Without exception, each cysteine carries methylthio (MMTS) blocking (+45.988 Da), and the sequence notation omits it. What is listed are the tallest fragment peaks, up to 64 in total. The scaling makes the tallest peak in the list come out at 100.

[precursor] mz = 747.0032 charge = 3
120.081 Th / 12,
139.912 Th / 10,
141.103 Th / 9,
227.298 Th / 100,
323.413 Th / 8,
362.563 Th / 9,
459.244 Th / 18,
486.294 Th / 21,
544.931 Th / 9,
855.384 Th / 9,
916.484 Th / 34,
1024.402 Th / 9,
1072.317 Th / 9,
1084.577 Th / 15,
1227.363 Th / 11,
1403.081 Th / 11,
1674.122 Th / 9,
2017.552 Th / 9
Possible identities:
1. DTTGSNWFDMPAPTMTPELK: 60%
Ion assignments: immonium F = 120.081 | y4 = 486.294 | y8 = 916.484 | b9 = 1024.402 | y10 = 1084.577

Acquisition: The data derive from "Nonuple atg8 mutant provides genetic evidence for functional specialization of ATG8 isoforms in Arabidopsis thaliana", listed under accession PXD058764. The analysed material came from Arabidopsis thaliana. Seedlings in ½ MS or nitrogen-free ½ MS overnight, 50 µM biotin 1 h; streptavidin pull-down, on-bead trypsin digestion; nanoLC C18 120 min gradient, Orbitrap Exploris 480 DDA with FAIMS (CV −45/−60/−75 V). The protease used was trypsin. Fragment spectra were generated by HCD and measured on Orbitrap Exploris 480.